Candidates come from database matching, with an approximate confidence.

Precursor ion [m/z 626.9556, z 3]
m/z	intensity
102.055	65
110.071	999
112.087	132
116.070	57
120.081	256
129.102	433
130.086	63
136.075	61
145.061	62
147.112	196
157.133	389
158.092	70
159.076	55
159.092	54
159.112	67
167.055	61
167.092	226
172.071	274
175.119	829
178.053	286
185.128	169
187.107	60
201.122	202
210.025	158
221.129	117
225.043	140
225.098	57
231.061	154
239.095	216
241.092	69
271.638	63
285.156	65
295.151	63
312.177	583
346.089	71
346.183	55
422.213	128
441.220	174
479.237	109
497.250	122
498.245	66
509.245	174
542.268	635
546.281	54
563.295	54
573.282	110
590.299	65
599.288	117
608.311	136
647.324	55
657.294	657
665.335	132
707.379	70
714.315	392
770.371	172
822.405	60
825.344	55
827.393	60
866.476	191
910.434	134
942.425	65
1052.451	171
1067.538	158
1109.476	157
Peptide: unidentified
Measured neutral mass: 1877.845 Da

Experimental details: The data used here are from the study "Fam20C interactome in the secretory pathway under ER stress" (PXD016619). Sample: Homo sapiens. Anti-FLAG immunoprecipitation from HepG2 lysates, SDS-PAGE, in-gel trypsin digestion; nano-LC on C18 column, Q Exactive, data-dependent top-20 HCD, positive mode. Conditions of this sample: strain: HepG2; material: cells; genotype: FLAG-tagged Fam20C overexpression; extract: anti-FLAG immunoprecipitation, in-gel digest. Digestion was done with trypsin. Mass spectrometer Q Exactive, fragmentation HCD.